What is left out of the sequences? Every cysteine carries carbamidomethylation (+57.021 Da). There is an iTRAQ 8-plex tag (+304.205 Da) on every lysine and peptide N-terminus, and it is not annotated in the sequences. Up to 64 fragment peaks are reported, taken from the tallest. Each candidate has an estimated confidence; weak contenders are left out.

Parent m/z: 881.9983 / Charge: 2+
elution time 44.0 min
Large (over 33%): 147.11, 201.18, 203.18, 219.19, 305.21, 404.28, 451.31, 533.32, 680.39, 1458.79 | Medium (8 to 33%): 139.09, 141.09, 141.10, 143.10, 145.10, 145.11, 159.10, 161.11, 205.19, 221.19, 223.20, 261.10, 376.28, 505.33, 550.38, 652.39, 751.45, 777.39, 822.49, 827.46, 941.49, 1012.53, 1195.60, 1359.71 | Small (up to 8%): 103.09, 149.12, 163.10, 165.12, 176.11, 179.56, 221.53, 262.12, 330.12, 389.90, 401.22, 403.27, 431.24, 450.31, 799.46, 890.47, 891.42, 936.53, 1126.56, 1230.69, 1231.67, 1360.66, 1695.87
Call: VEFFNAGGSVK - 0.99
Mods: only the fixed ones
Elemental formula: C67[13C]14H127N19[15N]2O22
Calculated mass: 1761.9875 Da
Mass error: -3.1 ppm
Matched intensity: 47%
Assignments:
mz,ion
451.31,y1 +K
550.38,y2 +V
751.45,y5 +GGS
822.49,y6 +A
936.53,y7 +N
1230.69,y9 +FF
1359.71,y10 +E
404.28,b1 +V
533.32,b2 +E
680.39,b3 +F
827.46,b4 +F
941.49,b5 +N
1012.53,b6 +A
1126.56,b8 +GG
1195.60,b9-18
376.28,a1
505.33,a2
652.39,a3
799.46,a4
262.12,FN internal
305.21,intact tag

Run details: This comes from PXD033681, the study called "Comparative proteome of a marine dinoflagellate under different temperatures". The sample comes from Prorocentrum donghaiense. Experimental condition: material: cells; medium: K medium in filtered seawater (30 psu); itraq mix: 19, 22, 25 and 28 °C, two biological replicates each. Digestion: trypsin. Instrument: Q Exactive; fragmentation: HCD.